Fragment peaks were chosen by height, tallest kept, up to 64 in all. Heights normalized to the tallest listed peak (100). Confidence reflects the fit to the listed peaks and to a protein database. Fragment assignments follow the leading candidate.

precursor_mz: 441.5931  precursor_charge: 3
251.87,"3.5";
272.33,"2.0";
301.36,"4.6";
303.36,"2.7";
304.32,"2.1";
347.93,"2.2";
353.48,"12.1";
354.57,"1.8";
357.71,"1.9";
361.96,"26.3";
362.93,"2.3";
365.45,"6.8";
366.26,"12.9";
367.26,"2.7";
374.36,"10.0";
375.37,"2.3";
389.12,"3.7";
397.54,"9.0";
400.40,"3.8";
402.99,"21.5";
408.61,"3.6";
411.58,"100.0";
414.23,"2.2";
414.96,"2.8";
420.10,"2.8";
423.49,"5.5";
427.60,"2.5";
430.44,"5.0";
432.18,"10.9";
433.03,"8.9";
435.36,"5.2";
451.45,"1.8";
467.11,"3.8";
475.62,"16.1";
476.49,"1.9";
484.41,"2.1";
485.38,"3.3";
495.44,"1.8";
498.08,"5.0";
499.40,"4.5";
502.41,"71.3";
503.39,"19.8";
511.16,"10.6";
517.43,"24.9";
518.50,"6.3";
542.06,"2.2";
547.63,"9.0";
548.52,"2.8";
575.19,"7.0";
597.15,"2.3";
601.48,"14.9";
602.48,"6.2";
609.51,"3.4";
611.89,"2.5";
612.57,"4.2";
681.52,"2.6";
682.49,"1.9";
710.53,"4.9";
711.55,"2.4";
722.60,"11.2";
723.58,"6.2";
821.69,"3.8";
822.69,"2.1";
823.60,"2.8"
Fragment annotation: 303.36 y2 +QR | 374.36 y3 +A | 502.41 y4 +Q | 601.48 y5 +V | 414.96 y7 2+ +NL | 495.44 b5 | 609.51 b6 +N | 722.60 b7 +L | 361.96 b7 2+ | 821.69 b8 +V | 411.58 b8 2+ | 475.62 b9 2+ +Q | 511.16 b10 2+ +A | 375.37 y3 isotope | 503.39 y4 isotope | 602.48 y5 isotope | 723.58 b7 isotope | 822.69 b8 isotope
Assignment: GRLPANLVQAQR (prob. 99%)
Modifications: none; Molecular formula: C56H99N21O16; Matched intensity: 57%; Measured neutral mass: 1321.757 Da; Order not fixed by the main ion series: G1-A5, Q11-R12

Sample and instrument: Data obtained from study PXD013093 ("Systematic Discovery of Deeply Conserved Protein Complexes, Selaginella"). Species: Selaginella moellendorffii. Sample details: run type: fraction series; material: green tissue; extract: native protein extract, size exclusion chromatography; fraction: SEC fraction 20. Proteins were subjected to digestion with trypsin. Analysis was carried out on Orbitrap Fusion Lumos. The fragment scans are low resolution (about ±0.5 m/z).